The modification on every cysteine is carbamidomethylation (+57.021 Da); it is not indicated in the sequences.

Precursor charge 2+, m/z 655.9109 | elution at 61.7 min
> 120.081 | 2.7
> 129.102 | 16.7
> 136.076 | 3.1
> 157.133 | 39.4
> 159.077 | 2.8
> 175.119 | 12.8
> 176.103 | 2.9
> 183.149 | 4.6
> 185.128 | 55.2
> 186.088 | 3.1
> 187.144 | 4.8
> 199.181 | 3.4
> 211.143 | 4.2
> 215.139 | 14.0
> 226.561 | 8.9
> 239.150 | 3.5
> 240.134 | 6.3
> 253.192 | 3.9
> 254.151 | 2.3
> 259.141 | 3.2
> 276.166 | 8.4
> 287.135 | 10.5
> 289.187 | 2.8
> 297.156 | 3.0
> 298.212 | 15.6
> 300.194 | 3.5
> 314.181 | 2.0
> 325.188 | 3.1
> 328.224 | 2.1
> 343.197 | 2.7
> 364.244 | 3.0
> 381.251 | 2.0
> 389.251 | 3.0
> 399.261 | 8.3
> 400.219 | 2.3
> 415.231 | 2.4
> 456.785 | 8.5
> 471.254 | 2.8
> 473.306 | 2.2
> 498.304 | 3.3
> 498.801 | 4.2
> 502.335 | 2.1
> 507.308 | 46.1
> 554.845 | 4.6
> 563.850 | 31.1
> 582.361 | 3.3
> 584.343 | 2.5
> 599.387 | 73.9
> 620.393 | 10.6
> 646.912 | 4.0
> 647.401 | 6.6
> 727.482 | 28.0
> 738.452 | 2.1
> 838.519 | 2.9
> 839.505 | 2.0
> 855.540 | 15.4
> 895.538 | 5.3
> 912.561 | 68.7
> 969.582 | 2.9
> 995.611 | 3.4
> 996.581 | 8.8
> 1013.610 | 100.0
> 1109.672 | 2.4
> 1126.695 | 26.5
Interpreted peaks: 1013.610 is y9 | 599.387 is y5 | 912.561 is y8 | 185.128 is b2 | 507.308 is y9²⁺ | 157.133 is a2 | 563.850 is y10²⁺ | 727.482 is y6 | 1126.695 is y10 | 298.212 is b3 | 855.540 is y7 | 215.139 is internal IT | 175.119 is y1 | 620.393 is y11²⁺ | 287.135 is internal TGQ | 996.581 is y9-NH3 | 456.785 is y8²⁺ | 276.166 is y2 | 399.261 is b4 | 647.401 is prec-NH3²⁺ | 895.538 is y8-NH3 | 187.144 is internal IT-CO | 183.149 is internal PL-CO | 554.845 is y10-H2O²⁺ | 211.143 is internal PL | 498.801 is y9-NH3²⁺ | 646.912 is prec-H2O²⁺ | 582.361 is y5-NH3 | 498.304 is y9-H2O²⁺ | 259.141 is y2-NH3 | 186.088 is internal GQ | 389.251 is y3 | 364.244 is y6²⁺ | 838.519 is y7-NH3 | 159.077 is internal TG | 584.343 is b6 | 415.231 is internal TGQK | 1109.672 is y10-NH3 | 400.219 is internal ITGQ | 502.335 is y4 | 328.224 is internal LIT | 314.181 is internal GQK | 381.251 is b4-H2O
Top hit: ALITGQKPLITR, high, 99%
Mods: none
Elemental formula: C59H107N17O16
Calculated mass: 1309.8082 Da
Precursor error: -0.7 ppm
Share of listed intensity explained: 89%
Protein: Large ribosomal subunit protein uL5 (rplE, H9UD85)
Location: 62-73
Species: Fervidobacterium pennivorans
Measured neutral mass: 1309.807 Da

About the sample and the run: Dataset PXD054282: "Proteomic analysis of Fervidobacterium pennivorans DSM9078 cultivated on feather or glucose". Organism of origin: Fervidobacterium pennivorans DSM 9078. Digestion: trypsin. Acquisition instrument: Orbitrap Exploris 480.